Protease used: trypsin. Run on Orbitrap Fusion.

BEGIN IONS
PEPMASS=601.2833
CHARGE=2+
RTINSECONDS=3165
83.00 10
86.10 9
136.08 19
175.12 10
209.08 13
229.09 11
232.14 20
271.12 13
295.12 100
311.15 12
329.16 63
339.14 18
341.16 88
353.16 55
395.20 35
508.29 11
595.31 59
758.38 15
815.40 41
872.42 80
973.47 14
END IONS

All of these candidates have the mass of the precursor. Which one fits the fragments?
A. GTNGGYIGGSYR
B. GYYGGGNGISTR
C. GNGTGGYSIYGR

(C)

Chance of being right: 0.99
Marked peaks: immonium L/I = 86.10, immonium Y = 136.08, y1 = 175.12, b3 = 229.09, y2 = 232.14, y3 = 395.20, y4 = 508.29, y5 = 595.31, y6 = 758.38, y7 = 815.40, y8 = 872.42, y9 = 973.47